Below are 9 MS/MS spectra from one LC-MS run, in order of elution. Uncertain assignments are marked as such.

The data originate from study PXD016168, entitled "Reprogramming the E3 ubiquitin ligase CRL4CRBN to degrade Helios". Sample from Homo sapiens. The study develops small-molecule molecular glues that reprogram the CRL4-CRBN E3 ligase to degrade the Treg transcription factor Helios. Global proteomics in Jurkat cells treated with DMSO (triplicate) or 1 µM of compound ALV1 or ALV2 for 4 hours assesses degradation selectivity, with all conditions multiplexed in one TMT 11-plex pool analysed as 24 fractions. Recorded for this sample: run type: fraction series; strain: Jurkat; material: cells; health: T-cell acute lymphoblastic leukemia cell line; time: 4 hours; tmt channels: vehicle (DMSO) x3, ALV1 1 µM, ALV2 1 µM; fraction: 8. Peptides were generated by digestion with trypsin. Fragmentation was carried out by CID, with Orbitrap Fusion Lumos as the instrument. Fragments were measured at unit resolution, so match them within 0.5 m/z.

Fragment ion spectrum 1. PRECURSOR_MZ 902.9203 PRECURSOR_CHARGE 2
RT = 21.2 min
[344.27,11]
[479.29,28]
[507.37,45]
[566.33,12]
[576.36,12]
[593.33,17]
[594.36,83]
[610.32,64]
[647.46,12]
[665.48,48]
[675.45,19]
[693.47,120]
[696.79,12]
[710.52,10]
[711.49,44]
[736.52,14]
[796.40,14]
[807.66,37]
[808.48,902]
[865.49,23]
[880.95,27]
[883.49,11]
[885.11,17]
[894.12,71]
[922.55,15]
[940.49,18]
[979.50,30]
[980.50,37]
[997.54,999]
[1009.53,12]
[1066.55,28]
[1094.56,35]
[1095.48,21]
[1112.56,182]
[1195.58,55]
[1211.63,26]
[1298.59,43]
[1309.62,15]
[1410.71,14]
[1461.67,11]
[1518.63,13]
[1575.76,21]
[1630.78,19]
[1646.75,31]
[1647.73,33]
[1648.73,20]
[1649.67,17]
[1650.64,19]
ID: (tmt)-GGYSVN(deam)GGSGENTYGR, probability 0.99
Annotated peaks:
  344.27 b2
  507.37 b3
  576.36 b4-H2O
  594.36 b4
  610.32 y5
  665.48 a5
  675.45 b5-H2O
  693.47 b5
  796.40 y7
  808.48 b6
  894.12 p-H2O^2
  979.50 y10-H2O
  980.50 y10-NH3
  997.54 y10
  1009.53 b9
  1066.55 b10
  1094.56 y11-H2O
  1112.56 y11
  1195.58 b11
  1211.63 y12
  1298.59 y13
  1309.62 b12
  1410.71 b13
  1630.78 b15

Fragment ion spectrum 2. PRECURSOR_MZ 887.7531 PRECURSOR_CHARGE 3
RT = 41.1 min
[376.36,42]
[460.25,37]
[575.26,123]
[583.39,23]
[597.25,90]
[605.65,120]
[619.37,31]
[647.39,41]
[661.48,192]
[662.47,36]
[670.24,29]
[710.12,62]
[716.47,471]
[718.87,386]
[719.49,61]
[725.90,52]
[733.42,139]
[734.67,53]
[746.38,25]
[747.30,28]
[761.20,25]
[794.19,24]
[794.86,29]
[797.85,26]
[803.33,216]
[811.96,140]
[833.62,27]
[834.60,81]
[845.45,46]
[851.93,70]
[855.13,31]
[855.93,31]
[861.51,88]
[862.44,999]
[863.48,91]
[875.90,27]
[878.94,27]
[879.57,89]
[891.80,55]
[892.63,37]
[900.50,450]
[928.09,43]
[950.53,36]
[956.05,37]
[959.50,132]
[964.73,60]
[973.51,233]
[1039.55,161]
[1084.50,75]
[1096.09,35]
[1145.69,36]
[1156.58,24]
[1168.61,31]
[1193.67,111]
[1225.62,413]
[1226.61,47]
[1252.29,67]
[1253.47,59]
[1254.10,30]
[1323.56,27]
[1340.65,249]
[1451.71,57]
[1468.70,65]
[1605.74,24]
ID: (tmt)-NNFGAEPPHQN(deam)GEC(cam)YPNEK(tmt), probability 0.99
Annotated peaks:
  376.36 y1
  597.25 b9^2
  619.37 y3
  661.48 b10^2
  716.47 y4
  718.87 b11^2
  725.90 y10-H2O^2
  733.42 b5
  747.30 b12^2
  811.96 b13^2
  845.45 b6-NH3
  851.93 y12^2
  861.51 y5-H2O
  862.44 b6
  863.48 b6 13C
  879.57 y5
  900.50 y13^2
  956.05 y14-H2O^2
  959.50 b7
  973.51 b15^2
  1039.55 y6
  1168.61 y7
  1193.67 b9
  1225.62 y8
  1226.61 y8 13C
  1340.65 y9
  1451.71 y10-NH3
  1468.70 y10
  1605.74 y11

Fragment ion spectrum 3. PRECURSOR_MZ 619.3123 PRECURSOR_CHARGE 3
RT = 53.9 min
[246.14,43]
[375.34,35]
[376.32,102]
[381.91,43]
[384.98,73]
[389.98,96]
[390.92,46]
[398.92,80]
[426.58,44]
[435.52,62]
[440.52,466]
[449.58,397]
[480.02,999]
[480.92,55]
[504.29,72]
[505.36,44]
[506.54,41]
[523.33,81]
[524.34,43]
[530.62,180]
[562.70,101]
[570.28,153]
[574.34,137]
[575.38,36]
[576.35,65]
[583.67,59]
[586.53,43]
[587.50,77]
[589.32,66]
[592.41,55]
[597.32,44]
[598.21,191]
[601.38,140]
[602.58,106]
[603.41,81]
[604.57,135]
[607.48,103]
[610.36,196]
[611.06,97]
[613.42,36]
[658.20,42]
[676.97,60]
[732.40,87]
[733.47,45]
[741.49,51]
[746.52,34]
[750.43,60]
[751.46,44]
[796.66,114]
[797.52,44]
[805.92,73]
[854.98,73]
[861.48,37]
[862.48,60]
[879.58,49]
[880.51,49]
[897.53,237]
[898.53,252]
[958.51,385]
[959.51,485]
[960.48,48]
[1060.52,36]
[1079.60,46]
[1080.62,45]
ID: (tmt)-HGVSWTPEEVEEAR picked at isotope +1, probability 0.99
Annotated peaks:
  246.14 y2
  375.34 y3
  398.92 b5^2
  449.58 b6^2
  480.02 y8^2
  504.29 y4
  523.33 b3
  530.62 y9^2
  562.70 b8^2
  592.41 b4-H2O
  610.36 b4
  732.40 y6
  733.47 y6 13C
  796.66 b12-H2O^2 or b5
  861.48 y7
  879.58 b6-H2O
  897.53 b6
  958.51 y8

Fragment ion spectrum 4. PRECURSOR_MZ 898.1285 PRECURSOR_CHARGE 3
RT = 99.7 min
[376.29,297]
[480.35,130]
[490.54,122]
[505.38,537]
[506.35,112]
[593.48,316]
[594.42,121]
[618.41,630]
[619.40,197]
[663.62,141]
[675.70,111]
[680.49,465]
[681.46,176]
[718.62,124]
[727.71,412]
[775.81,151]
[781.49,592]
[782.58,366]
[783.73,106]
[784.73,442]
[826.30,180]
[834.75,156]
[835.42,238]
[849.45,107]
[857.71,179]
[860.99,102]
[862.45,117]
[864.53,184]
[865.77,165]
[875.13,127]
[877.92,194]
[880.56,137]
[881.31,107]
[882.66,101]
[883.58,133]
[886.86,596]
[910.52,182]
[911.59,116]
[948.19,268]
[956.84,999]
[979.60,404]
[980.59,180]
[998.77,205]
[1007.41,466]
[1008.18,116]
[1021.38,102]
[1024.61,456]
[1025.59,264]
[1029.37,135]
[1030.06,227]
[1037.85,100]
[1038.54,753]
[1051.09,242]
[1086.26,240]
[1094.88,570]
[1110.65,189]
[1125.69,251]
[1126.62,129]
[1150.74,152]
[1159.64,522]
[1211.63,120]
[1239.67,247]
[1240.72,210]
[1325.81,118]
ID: (tmt)-LHISPSN(deam)MTNQNTNEYLEK(tmt), probability 0.90
Annotated peaks:
  376.29 y1
  480.35 b2
  490.54 b7^2
  505.38 y2
  506.35 y2 13C
  593.48 b3
  594.42 b3 13C
  618.41 y3
  619.40 y3 13C
  663.62 b10^2
  680.49 b4
  681.46 b4 13C
  718.62 b11-H2O^2
  727.71 b11^2
  781.49 y4
  782.58 y4 13C
  784.73 b12^2
  857.71 y12^2
  864.53 b6
  910.52 y5
  911.59 y5 13C
  956.84 b15^2
  979.60 b7
  980.59 b7 13C
  1007.41 y15^2
  1024.61 y6
  1025.59 y6 13C
  1094.88 b17^2
  1110.65 b8
  1125.69 y7
  1126.62 y7 13C
  1211.63 b9
  1239.67 y8
  1240.72 y8 13C
  1325.81 b10

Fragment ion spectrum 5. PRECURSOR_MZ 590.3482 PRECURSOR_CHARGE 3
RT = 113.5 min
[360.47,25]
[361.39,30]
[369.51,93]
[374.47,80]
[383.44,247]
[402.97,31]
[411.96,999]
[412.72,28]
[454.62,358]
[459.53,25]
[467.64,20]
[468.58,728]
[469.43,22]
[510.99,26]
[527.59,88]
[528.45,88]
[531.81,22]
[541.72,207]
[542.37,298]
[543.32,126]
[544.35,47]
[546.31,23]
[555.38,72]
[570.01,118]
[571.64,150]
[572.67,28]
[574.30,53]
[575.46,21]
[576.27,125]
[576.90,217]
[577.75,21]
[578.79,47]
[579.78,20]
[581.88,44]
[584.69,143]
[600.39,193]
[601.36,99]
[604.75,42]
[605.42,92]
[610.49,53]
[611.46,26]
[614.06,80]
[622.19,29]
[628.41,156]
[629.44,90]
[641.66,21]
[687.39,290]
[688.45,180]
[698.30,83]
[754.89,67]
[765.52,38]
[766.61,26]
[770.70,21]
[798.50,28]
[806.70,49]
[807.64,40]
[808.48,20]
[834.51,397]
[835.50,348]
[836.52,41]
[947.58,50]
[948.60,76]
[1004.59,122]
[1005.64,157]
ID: (tmt)-AILTHGIFSGPAISR, probability 0.99
Annotated peaks:
  383.44 b5^2
  411.96 b6^2
  468.58 b7^2
  541.72 b8^2
  543.32 y5
  544.35 y5 13C
  571.64 y11^2
  584.69 p-H2O^3
  600.39 y6
  601.36 y6 13C
  610.49 b4-H2O
  611.46 b4-H2O 13C
  614.06 b10^2
  628.41 b4
  687.39 y7
  698.30 b12^2
  765.52 b5
  834.51 y8
  947.58 y9
  1004.59 y10

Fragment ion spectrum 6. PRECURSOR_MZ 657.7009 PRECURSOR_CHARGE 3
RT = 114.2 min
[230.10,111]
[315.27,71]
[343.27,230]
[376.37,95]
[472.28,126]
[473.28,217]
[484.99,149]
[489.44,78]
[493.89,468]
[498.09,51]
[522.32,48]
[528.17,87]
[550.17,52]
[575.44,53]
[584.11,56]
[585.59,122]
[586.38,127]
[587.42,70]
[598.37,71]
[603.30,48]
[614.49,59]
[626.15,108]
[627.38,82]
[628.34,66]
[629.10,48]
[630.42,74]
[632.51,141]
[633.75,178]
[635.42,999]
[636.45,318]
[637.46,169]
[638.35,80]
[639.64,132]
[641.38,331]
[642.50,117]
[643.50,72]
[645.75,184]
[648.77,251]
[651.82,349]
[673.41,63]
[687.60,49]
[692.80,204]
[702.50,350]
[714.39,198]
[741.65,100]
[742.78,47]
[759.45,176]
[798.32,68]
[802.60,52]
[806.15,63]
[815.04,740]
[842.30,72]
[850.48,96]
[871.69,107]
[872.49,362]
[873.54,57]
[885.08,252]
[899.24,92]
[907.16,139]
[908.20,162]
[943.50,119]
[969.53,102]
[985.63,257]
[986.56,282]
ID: (tmt)-LPFN(deam)GIIPSESASRPR, probability 0.99
Annotated peaks:
  315.27 a1
  343.27 b1
  493.89 y9^2
  585.59 b9^2
  586.38 y5
  587.42 b3
  635.42 y12^2
  651.82 p-H2O^3
  673.41 y6
  692.80 y13^2
  702.50 b4
  759.45 b5
  815.04 y15^2
  850.48 b14^2
  872.49 b6
  873.54 b6 13C
  899.24 b15^2
  969.53 y9-NH3
  985.63 b7
  986.56 y9

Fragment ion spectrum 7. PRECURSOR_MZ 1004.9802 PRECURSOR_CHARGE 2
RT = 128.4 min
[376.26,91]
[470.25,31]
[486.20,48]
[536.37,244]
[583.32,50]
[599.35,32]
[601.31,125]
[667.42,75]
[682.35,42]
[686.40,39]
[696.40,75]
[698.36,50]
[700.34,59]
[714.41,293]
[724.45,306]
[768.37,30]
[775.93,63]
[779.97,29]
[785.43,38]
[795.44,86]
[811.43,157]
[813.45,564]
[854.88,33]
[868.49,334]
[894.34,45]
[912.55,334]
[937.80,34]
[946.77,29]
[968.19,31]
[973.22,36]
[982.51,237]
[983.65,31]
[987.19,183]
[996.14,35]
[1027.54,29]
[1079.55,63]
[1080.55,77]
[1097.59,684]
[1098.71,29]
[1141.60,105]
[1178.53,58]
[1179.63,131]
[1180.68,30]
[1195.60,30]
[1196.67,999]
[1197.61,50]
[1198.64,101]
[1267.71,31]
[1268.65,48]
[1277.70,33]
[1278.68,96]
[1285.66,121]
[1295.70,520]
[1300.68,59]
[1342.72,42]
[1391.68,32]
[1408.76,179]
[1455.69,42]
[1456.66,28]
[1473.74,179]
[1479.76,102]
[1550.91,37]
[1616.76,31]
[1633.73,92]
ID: DDDIAALVVDNGSGMC(cam)K(tmt), probability 0.99
Annotated peaks:
  376.26 y1
  536.37 y2
  583.32 b6-H2O
  601.31 b6
  667.42 y3
  686.40 a7
  696.40 b7-H2O
  714.41 b7
  724.45 y4
  775.93 y13^2
  785.43 a8
  795.44 b8-H2O
  811.43 y5
  813.45 b8
  868.49 y6
  912.55 b9
  982.51 y7
  983.65 y7 13C
  996.14 p-H2O^2
  1027.54 b10
  1079.55 y8-H2O
  1080.55 y8-NH3
  1097.59 y8
  1098.71 y8 13C
  1141.60 b11
  1178.53 y9-H2O
  1179.63 y9-NH3
  1196.67 y9
  1197.61 y9 13C
  1198.64 b12
  1267.71 b13-H2O
  1268.65 b13-NH3
  1277.70 y10-H2O
  1278.68 y10-NH3
  1285.66 b13
  1295.70 y10
  1342.72 b14
  1391.68 y11-NH3
  1408.76 y11
  1455.69 b15-H2O
  1473.74 b15
  1479.76 y12
  1550.91 y13
  1616.76 b16-NH3
  1633.73 b16

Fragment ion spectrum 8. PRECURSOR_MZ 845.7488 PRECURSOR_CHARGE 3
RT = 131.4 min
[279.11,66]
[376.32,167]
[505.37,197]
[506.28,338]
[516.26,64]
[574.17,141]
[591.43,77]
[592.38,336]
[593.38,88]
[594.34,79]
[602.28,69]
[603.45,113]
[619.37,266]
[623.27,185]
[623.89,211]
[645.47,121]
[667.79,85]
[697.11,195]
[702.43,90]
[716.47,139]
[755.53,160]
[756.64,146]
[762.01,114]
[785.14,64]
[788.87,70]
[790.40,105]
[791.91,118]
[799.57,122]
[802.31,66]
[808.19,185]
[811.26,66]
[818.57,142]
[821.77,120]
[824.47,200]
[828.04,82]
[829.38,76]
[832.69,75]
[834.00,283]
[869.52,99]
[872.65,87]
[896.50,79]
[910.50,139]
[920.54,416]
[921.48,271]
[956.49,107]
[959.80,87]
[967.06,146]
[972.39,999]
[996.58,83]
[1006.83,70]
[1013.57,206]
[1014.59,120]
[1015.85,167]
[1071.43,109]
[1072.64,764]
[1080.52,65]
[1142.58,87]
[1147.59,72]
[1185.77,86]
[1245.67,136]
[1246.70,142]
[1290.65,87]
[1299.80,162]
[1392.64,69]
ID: (tmt)-GSAAWM(ox)APEVFEGSNYSEK(tmt) picked at isotope +1, probability 0.99
Annotated peaks:
  376.32 y1
  505.37 y2
  516.26 b4
  574.17 b9^2
  592.38 y3
  593.38 y3 13C
  623.27 b10^2
  645.47 y9^2
  697.11 b11^2
  702.43 b5
  755.53 y4
  808.19 y12^2
  824.47 b14-H2O^2
  869.52 y5
  920.54 b7
  921.48 b7 13C
  956.49 y6
  972.39 b16^2
  996.58 y7-NH3
  1013.57 y7
  1014.59 y7 13C
  1015.85 b17^2
  1142.58 y8
  1245.67 b10
  1392.64 b11

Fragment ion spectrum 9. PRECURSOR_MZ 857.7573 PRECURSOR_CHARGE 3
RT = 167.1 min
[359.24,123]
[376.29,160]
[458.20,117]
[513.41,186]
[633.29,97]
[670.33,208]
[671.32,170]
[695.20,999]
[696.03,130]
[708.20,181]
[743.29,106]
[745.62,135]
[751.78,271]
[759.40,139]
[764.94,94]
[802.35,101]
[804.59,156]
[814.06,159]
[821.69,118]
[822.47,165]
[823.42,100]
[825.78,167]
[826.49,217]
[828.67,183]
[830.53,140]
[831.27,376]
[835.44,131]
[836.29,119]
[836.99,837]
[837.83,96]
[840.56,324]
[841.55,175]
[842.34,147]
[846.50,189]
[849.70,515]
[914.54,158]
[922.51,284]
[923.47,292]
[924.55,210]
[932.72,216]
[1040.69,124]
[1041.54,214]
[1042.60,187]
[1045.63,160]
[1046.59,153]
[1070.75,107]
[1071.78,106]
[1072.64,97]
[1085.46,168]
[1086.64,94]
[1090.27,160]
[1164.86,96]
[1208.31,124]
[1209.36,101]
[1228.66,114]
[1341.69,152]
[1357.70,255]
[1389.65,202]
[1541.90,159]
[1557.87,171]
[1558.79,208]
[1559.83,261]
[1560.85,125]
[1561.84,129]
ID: (tmt)-LDSDYVYTDSLFYMDHK(tmt) picked at isotope +1, probability 0.80
Annotated peaks:
  359.24 y1-NH3
  376.29 y1
  458.20 b2
  513.41 y2
  695.20 b10^2
  751.78 b11^2
  759.40 y4
  922.51 y5 or b6
  1085.46 b7
  1086.64 b7 13C